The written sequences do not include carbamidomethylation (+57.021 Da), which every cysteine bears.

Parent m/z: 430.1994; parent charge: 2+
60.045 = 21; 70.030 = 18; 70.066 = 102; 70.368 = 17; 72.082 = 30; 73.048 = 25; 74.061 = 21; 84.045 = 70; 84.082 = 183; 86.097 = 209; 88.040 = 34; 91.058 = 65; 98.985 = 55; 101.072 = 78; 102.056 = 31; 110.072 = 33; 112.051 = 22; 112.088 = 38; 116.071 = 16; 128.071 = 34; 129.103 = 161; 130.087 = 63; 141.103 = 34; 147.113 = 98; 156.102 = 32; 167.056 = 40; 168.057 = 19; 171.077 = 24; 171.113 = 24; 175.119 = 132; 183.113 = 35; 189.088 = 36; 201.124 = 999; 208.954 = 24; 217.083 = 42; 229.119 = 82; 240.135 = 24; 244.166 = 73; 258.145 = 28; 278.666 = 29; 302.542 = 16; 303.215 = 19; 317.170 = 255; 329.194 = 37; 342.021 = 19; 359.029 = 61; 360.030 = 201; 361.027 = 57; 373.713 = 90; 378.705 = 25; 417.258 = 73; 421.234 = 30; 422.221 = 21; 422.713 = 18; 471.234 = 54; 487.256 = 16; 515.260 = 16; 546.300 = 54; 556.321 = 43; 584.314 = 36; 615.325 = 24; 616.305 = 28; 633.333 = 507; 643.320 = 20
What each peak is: 175.12 is y1, 329.19 is y3, 515.26 is y5, 643.32 is y6, 217.08 is b2, 74.06 is a1, 189.09 is a2, 70.07 is imm P, 84.05 is imm Q-NH3, 88.04 is imm D, 101.07 is imm Q, 112.09 is imm R-NH3
Hits:
#1 TDQADGPR, 90%
Calculated monoisotopic mass: 858.3832 Da; Precursor mass error: +1.3 ppm; Cleavages seen: 4 of 7; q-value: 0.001; Protein: Inner centromere protein (INCENP, Q9NQS7); Residues: 434-441; Taxon: Homo sapiens; Measured neutral mass: 858.384 Da

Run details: Origin (species): Homo sapiens. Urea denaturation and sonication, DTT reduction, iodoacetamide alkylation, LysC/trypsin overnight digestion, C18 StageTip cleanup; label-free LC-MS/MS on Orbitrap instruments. Recorded for this sample: time: 1 h; method: label-free. Protease used: trypsin. Fragmented by HCD.